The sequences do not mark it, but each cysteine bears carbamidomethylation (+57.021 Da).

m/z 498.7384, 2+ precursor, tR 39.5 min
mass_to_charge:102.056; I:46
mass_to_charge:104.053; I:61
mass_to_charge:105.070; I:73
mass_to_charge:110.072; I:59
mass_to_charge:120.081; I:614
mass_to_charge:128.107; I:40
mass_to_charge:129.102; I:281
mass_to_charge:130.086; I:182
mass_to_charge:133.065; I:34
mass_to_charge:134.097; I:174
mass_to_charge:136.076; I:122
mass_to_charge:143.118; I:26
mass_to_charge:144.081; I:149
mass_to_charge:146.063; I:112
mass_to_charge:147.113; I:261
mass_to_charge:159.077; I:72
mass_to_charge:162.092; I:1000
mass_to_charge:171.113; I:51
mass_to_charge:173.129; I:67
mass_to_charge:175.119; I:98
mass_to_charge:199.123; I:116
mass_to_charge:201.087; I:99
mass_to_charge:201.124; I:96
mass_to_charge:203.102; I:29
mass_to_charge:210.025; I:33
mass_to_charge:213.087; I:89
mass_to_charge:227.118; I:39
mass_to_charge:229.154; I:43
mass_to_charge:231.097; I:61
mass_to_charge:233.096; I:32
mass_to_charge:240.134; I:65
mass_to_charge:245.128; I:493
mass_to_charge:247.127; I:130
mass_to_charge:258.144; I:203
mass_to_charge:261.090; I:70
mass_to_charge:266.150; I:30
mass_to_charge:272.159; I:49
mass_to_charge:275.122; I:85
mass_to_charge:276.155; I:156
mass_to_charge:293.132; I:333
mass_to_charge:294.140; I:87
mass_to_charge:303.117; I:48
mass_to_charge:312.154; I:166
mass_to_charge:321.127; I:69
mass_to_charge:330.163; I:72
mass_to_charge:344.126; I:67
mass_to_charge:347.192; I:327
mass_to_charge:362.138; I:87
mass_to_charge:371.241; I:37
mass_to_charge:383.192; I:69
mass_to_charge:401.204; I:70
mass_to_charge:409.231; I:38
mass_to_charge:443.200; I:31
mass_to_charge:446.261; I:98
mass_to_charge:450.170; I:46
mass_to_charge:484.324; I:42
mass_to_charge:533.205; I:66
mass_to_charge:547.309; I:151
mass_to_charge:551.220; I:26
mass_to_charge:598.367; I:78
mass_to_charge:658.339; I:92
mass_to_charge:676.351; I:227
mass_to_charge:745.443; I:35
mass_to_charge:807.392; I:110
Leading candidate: (ac)-FMETVAEK
Conf.: high, 99%
Modified residues: acetylation on the N-terminus
Calculated mass: 995.4634 Da
Share of listed intensity explained: 68%
Backbone bonds with an ion: 7 of 7
From protein: Clusterin (CLU, P10909)
Residues: 430-437
Observed mass: 995.462 Da
Stretches of unproven order: none
Assigned peaks: {"147.113": "y1", "276.155": "y2", "347.192": "y3", "446.261": "y4", "547.309": "y5", "676.351": "y6", "807.392": "y7", "321.127": "b2", "450.170": "b3", "551.220": "b4", "129.102": "y1-H2O", "130.086": "y1-NH3", "258.144": "y2-H2O", "330.163": "y3-NH3", "658.339": "y6-H2O", "303.117": "b2-H2O", "533.205": "b4-H2O", "162.092": "a1", "293.132": "a2", "143.118": "int(VA-CO)", "171.113": "int(VA)", "173.129": "int(TV-CO)", "201.087": "int(AE)", "201.124": "int(TV)", "203.102": "int(ET-CO)", "213.087": "int(ET-H2O)", "231.097": "int(ET)", "233.096": "int(ME-CO)", "261.090": "int(ME)", "272.159": "int(TVA)", "344.126": "int(MET-H2O)", "362.138": "int(MET)", "401.204": "int(ETVA)", "102.056": "immonium E", "104.053": "immonium M", "120.081": "immonium F"}

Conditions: The sample under study is from Homo sapiens. Recorded for this sample: material: ejaculated spermatozoa. The proteins had been digested by trypsin. The data were collected using HCD fragmentation.